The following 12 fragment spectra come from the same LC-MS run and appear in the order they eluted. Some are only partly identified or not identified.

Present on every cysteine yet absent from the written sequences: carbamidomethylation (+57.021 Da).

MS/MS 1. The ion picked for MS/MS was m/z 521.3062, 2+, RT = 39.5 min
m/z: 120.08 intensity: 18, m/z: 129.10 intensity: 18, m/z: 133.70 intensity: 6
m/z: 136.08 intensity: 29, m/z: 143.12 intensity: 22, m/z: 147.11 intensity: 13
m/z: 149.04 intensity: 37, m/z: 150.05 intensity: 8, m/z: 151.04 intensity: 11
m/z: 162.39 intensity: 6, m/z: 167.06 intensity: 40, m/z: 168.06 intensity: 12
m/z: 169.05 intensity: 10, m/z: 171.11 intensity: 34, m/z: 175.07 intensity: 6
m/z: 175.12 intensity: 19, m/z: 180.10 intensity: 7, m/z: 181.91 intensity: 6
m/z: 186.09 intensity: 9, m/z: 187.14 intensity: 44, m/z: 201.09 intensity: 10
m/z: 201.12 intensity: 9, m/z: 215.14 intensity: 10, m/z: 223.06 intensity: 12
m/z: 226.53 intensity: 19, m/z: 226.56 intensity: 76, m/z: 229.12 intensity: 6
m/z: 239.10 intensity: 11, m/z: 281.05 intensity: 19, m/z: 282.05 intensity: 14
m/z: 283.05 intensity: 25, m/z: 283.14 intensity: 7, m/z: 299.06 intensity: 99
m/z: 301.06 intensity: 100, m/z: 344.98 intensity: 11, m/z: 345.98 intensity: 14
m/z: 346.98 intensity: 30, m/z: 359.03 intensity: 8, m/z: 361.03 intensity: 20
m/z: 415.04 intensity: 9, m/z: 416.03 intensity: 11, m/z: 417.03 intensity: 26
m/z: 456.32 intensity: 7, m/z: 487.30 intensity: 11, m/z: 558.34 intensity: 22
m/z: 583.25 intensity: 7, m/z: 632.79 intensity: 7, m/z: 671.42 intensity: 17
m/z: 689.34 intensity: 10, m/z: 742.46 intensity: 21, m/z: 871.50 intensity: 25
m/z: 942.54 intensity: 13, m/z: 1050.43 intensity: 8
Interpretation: VAEAIANVVR 99%
Precursor mass error: +0.0 ppm
Neutral mass: 1040.598 Da
Matched peaks: 171.11 b2, 871.50 y8, 558.34 y5, 143.12 a2, 742.46 y7, 175.12 y1, 671.42 y6, 942.54 y9, 487.30 y4

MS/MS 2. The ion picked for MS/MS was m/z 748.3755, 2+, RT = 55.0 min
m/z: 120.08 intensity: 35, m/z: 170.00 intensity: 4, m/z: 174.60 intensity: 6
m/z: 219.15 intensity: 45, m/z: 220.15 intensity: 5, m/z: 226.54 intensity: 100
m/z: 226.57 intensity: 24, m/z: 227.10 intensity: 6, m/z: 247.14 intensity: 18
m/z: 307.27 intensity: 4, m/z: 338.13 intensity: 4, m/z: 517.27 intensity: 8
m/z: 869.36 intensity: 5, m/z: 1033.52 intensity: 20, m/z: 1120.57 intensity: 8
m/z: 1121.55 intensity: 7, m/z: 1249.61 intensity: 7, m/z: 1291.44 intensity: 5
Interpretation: FVESPEFNTNLAK 90%
Precursor mass error: +0.7 ppm
Neutral mass: 1494.736 Da
Matched peaks: 219.15 a2, 120.08 imm F, 1033.52 y9, 247.14 b2, 1120.57 y10, 517.27 y9++, 1249.61 y11, 227.10 internal-PE

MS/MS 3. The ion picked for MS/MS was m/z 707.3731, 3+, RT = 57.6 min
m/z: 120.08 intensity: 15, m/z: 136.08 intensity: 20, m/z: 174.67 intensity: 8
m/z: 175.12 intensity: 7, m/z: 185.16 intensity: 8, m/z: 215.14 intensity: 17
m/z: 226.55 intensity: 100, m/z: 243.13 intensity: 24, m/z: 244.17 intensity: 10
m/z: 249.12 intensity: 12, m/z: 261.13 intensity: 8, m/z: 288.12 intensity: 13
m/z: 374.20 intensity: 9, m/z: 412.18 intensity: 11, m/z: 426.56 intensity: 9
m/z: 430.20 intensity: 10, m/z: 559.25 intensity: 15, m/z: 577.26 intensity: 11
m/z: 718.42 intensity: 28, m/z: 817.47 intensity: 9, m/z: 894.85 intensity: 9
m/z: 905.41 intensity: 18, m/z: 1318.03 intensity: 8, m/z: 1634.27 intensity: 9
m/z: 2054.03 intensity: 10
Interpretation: VHHVDTTDPSTLVPYLTPK 90%
Precursor mass error: +1.2 ppm
Neutral mass: 2119.097 Da
Matched peaks: 718.42 y6, 136.08 imm Y, 905.41 b8, 244.17 y2, 817.47 y7, 374.20 b3

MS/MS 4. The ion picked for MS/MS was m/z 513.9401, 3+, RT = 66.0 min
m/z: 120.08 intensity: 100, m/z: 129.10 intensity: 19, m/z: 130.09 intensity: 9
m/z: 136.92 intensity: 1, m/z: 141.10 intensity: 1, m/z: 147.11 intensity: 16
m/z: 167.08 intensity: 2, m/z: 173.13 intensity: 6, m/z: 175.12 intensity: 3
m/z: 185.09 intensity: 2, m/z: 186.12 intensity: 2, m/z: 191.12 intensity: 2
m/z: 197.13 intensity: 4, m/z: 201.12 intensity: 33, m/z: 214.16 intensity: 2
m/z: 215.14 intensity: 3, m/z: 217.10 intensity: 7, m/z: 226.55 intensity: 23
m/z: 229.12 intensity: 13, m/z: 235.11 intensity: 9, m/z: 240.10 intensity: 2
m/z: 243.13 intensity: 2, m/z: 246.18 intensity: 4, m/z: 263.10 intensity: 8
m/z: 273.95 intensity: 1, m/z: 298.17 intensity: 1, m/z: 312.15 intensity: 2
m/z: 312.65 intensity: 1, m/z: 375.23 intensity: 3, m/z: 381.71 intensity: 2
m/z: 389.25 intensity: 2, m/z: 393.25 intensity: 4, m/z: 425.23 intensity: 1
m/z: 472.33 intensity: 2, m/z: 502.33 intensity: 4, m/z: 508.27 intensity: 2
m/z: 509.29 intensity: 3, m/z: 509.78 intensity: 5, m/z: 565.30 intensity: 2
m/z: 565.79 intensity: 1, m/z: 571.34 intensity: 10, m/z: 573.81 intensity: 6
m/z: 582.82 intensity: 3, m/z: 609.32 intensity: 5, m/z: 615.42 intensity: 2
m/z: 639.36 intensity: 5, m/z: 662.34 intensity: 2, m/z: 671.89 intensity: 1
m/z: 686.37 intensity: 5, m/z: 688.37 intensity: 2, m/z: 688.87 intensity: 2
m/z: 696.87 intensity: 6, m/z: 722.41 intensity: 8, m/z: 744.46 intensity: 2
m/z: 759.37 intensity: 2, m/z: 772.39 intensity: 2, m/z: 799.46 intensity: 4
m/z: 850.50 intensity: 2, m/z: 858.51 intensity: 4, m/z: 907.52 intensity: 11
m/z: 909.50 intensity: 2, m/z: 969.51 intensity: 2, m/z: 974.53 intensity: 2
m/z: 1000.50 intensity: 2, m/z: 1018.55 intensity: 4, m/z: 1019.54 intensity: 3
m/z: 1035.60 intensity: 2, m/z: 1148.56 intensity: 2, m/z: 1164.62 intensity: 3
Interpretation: FDLEQGKITDFVK 99%
Precursor mass error: +0.3 ppm
Neutral mass: 1538.798 Da
Matched peaks: 120.08 imm F, 201.12 internal-DL-CO, 129.10 y1-H2O, 147.11 y1, 229.12 internal-DL, 907.52 y8, 235.11 a2, 130.09 y1-NH3, 722.41 y6, 263.10 b2, 573.81 y10-H2O++, 696.87 y12++, 609.32 y5, 509.78 y9-NH3++, 639.36 y11++, 1018.55 y9-NH3, 246.18 y2, 197.13 y3++, 393.25 y3, 215.14 internal-IT, 582.82 y10++, 509.29 y9-H2O++, 1164.62 y10, 186.12 internal-GK, 243.13 internal-LE, 850.50 y7, 508.27 y4
Likely co-fragmented peptide: QLAELKNELLTLR, charge 3, m/z 514.31; its peaks: 175.12 y1, 389.25 y3, 502.33 y4, 615.42 y5, 744.46 y6, 858.51 y7

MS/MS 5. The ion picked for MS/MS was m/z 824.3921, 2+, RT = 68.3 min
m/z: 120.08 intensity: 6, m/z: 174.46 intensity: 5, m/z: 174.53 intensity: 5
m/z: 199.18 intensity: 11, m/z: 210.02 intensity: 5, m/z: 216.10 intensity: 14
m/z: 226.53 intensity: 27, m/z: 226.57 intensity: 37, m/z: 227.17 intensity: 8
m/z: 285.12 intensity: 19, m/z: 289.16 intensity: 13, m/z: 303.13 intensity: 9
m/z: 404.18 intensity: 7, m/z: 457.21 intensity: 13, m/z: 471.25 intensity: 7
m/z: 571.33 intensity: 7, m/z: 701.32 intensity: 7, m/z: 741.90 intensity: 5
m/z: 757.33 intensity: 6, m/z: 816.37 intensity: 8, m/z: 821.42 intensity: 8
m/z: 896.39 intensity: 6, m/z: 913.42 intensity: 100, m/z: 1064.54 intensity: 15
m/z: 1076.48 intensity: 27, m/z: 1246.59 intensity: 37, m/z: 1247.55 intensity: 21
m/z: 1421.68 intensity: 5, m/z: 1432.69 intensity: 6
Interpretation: TNSVGLYPPWEDGGR 99%
Precursor mass error: +0.5 ppm
Neutral mass: 1646.770 Da
Matched peaks: 913.42 y8, 1246.59 y11, 1076.48 y9, 285.12 b3-H2O, 216.10 b2, 457.21 y8++, 289.16 y3, 303.13 b3, 816.37 y7, 896.39 y8-NH3, 1432.69 y13

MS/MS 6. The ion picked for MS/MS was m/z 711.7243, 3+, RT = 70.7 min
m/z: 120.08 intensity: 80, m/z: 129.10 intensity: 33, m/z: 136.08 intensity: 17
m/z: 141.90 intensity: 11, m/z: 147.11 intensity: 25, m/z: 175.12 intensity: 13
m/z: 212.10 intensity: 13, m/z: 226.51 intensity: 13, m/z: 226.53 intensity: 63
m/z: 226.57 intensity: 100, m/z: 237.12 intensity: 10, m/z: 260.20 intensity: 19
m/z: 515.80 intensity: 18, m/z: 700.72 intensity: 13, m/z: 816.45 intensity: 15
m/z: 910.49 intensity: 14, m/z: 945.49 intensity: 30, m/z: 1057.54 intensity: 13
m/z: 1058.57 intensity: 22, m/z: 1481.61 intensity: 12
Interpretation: KIFVQPNTFIENDEVVLK 90%
Precursor mass error: -0.3 ppm
Neutral mass: 2132.151 Da
Matched peaks: 120.08 imm F, 129.10 y1-H2O, 945.49 y8, 147.11 y1, 1058.57 y9, 260.20 y2, 816.45 y7

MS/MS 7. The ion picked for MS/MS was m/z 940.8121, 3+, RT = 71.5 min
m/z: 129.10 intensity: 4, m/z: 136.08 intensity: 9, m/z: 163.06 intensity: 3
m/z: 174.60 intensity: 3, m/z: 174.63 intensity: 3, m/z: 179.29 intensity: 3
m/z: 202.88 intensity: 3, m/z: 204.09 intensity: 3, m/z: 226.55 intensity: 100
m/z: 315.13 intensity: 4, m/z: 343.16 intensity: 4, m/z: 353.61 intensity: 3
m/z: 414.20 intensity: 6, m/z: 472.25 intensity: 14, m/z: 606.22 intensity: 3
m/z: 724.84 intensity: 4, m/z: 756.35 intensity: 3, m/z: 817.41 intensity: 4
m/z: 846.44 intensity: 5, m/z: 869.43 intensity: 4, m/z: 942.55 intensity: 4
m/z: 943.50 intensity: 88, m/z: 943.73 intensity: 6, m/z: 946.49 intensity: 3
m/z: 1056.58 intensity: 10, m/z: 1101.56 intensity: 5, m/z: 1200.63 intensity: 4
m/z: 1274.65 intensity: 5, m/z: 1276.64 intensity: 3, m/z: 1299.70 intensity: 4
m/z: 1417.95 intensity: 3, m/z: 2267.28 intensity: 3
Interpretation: VDAGAVDQLKGETYVSMLPGGQVTTQR 90%
Precursor mass error: +0.7 ppm
Neutral mass: 2819.414 Da
Matched peaks: 943.50 y9, 472.25 y9++, 1056.58 y10, 136.08 imm Y, 414.20 b5, 846.44 y8, 1274.65 y12, 343.16 b4, 817.41 b16++, 869.43 b9, 315.13 internal-DAGA, 756.35 b8

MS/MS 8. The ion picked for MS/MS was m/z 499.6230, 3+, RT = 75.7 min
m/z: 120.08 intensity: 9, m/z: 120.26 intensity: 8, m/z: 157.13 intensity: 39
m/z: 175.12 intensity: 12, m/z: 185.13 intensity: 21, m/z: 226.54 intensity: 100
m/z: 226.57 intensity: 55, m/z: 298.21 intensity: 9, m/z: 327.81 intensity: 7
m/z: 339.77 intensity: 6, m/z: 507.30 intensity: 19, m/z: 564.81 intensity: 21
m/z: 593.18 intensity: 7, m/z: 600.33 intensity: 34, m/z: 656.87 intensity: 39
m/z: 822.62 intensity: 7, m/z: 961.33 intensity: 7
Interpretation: AILADAINLVRGDR 90%
Precursor mass error: +0.1 ppm
Neutral mass: 1495.847 Da
Matched peaks: 157.13 a2, 656.87 y12++, 600.33 y11++, 564.81 y10++, 185.13 b2, 507.30 y9++, 175.12 y1, 298.21 b3

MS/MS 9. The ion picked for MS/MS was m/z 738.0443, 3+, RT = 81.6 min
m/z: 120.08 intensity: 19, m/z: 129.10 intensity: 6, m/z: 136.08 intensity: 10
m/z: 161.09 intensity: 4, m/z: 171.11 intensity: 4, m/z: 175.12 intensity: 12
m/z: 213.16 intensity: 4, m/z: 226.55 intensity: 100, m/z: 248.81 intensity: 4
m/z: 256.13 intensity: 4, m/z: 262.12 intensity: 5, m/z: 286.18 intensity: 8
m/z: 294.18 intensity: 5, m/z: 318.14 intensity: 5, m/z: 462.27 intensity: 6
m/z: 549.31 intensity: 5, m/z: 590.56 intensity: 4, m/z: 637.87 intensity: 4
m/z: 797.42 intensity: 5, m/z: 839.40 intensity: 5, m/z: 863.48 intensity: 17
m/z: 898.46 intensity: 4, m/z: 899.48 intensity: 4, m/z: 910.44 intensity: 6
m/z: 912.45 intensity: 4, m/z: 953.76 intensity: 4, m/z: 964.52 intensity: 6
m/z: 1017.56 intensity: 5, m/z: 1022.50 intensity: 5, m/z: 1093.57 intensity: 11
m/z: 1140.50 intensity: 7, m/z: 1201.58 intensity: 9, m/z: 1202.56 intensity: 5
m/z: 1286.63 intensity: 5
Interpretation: LGSLDLRDDSELTTFSPAFK 90%
Precursor mass error: +2.3 ppm
Neutral mass: 2211.111 Da
Matched peaks: 120.08 imm F, 1201.58 b11, 462.27 y4, 129.10 y1-H2O, 797.42 y7, 549.31 y5, 294.18 y2, 171.11 b2, 912.45 y16-H2O++, 898.46 y8

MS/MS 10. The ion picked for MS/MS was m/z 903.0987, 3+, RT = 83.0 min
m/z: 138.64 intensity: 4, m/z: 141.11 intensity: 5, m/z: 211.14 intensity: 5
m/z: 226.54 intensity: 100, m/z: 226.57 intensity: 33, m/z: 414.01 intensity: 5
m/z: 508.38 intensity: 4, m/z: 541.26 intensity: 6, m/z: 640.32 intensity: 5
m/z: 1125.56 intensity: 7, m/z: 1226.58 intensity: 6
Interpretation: GVVAWLASDASTYCTGSDIIVDGGHR 60%
Neutral mass: 2706.274 Da
Matched peaks: 1125.56 y11, 1226.58 y23++, 640.32 y6

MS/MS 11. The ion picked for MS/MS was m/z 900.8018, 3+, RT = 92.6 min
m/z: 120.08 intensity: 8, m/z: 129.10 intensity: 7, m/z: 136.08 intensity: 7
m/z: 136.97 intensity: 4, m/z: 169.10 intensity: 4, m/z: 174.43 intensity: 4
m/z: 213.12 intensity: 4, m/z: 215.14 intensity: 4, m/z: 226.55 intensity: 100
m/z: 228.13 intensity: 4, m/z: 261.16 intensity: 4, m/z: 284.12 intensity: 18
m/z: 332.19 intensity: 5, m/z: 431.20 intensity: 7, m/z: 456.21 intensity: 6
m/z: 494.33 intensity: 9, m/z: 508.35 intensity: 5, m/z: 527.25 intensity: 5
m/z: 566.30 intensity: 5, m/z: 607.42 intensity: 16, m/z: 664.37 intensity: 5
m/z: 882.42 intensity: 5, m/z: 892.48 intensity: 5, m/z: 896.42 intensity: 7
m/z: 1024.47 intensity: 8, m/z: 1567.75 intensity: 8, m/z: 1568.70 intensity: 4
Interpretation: VPLIAIPTEQAPADFIQNSEAYANK 90%
Precursor mass error: +1.1 ppm
Neutral mass: 2699.384 Da
Matched peaks: 284.12 internal-PAD, 607.42 b6, 494.33 b5, 120.08 imm F, 1567.75 y14, 1024.47 y9, 896.42 y8, 431.20 internal-PADF, 136.08 imm Y, 129.10 y1-H2O, 456.21 internal-PTEQ, 508.35 internal-PLIAI, 332.19 y3, 527.25 internal-PTEQA, 566.30 y5, 261.16 y2

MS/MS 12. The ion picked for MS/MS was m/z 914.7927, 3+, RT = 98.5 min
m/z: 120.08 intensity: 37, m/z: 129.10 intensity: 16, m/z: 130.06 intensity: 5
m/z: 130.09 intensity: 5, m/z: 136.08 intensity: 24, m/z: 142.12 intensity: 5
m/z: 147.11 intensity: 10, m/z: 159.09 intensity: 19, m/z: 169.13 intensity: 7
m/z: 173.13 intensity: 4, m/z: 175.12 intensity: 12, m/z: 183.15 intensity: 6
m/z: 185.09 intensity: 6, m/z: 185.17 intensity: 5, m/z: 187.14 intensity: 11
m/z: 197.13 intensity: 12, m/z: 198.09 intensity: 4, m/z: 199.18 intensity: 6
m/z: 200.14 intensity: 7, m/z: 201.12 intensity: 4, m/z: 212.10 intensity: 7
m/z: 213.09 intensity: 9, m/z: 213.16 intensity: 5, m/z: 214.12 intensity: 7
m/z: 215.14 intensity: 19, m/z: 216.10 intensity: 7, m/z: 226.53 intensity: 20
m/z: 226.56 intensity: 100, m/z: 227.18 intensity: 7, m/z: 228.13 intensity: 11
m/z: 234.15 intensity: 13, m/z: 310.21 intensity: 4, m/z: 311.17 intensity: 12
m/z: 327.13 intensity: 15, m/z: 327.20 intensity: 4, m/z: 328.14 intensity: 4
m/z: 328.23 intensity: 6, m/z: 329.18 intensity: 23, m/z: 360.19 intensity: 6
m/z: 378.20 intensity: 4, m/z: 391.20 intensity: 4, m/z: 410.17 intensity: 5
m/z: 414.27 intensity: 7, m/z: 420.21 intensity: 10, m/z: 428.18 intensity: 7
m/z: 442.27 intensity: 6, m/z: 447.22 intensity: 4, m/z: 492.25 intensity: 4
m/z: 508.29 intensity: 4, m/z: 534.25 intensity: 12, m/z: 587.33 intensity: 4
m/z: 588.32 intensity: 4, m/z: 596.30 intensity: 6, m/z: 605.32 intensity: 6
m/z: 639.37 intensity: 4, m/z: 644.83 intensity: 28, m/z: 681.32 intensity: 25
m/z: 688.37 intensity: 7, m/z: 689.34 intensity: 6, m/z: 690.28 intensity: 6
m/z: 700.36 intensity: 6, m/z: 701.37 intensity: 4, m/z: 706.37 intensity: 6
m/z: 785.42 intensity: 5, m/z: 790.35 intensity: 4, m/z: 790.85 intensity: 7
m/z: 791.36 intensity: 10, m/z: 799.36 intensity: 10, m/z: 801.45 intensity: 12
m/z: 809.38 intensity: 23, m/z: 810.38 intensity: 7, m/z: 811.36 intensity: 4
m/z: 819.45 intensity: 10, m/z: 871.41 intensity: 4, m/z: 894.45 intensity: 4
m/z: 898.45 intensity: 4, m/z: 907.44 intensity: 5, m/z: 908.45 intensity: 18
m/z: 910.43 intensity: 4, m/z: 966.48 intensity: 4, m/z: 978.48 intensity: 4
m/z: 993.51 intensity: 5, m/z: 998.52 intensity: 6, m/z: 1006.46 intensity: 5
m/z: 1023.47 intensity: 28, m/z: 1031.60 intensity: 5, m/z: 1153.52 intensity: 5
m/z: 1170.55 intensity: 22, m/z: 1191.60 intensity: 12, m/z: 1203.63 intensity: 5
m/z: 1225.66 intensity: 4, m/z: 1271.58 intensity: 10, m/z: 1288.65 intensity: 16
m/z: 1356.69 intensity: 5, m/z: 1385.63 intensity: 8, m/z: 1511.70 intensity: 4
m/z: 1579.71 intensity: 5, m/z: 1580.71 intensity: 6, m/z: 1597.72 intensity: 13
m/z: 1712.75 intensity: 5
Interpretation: LTNLYTLIVNPDNTFDVQFNGESK 99%
Precursor mass error: +0.5 ppm
Neutral mass: 2741.356 Da
Matched peaks: 120.08 imm F, 1023.47 y9, 681.32 y6, 136.08 imm Y, 809.38 y7, 329.18 b3, 1170.55 y10, 215.14 b2, 908.45 y8, 129.10 y1-H2O, 327.13 internal-NPD, 234.15 y2, 1597.72 y14, 801.45 b7-H2O, 197.13 b2-H2O, 311.17 b3-H2O, 534.25 y5, 187.14 a2, 228.13 internal-NL, 1271.58 y11, 791.36 y7-H2O, 420.21 y4, 147.11 y1, 819.45 b7, 799.36 y14++, 213.09 internal-PD, 1385.63 y12, 688.37 b6-H2O, 790.85 y14-NH3++, 227.18 internal-LI, 414.27 a4, 212.10 internal-NP, 200.14 internal-NL-CO, 216.10 internal-TN, 428.18 internal-PDNT, 214.12 internal-VN, 442.27 b4, 690.28 internal-PDNTFD, 1580.71 y14-NH3, 185.09 internal-PD-CO, 605.32 b5, 706.37 b6, 328.23 internal-TLI, 199.18 internal-LI-CO, 360.19 internal-LYT-H2O, 689.34 b6-NH3, 213.16 internal-IV, 1031.60 b9, 130.09 y1-NH3, 185.17 internal-IV-CO, 1006.46 y9-NH3, 1579.71 y14-H2O, 1153.52 y10-NH3, 587.33 b5-H2O, 391.20 internal-NLY, 327.20 internal-IVN, 790.35 y14-H2O++, 378.20 internal-LYT, 310.21 internal-TLI-H2O, 492.25 internal-TNLY, 198.09 internal-TN-H2O

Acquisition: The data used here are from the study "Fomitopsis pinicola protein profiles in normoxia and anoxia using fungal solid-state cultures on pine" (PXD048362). Origin (species): Fomitopsis pinicola. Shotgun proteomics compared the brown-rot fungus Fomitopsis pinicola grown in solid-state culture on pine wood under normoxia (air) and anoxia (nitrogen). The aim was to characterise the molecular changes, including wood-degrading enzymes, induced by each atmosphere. The proteins had been digested by trypsin. The experiment used Orbitrap Exploris 480 as its mass spectrometer.